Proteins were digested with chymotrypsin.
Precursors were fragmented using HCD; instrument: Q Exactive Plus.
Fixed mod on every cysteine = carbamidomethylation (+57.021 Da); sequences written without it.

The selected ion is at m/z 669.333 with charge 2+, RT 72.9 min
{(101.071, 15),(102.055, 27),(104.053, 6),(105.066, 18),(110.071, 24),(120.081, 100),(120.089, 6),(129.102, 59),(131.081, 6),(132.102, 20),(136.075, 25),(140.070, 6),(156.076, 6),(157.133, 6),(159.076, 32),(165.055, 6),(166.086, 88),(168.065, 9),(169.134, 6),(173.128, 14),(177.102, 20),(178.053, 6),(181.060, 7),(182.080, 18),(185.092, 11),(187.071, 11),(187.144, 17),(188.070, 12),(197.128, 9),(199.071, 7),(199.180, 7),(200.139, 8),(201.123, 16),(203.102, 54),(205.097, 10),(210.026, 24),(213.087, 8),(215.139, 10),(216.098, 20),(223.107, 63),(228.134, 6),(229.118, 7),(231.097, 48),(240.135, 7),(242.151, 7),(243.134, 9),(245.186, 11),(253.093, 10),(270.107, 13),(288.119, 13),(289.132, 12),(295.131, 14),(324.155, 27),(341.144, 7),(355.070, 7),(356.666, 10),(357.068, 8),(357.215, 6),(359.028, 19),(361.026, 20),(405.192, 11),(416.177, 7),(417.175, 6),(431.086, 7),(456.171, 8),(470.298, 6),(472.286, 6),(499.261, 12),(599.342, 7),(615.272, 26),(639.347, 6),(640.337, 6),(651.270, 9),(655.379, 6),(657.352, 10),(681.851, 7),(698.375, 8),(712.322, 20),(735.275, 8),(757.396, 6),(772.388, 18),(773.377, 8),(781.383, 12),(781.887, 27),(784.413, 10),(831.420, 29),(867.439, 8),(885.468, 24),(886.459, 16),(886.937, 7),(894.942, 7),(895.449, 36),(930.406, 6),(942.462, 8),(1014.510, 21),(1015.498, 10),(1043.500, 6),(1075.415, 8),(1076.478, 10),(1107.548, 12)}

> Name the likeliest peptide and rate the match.
TEGQKLDIETGF
Est. probability: 99%

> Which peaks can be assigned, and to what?
101.071 = imm. Q, 102.055 = imm. E, 120.081 = imm. F, 166.086 = y1+, 203.102 = a2+, 205.097 = y2-H2O+, 213.087 = b2-H2O+, 223.107 = y2+, 231.097 = b2+, 270.107 = b3-H2O+, 288.119 = b3+, 324.155 = y3+, 357.215 = int(KLD), 416.177 = b4+, 470.298 = int(KLDI), 639.347 = b6-H2O+, 657.352 = b6+, 772.388 = b7+, 885.468 = b8+, 1014.510 = b9+

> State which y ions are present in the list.
y1, y2 and y3.

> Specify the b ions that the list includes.
b2, b3, b4, b6, b7, b8 and b9.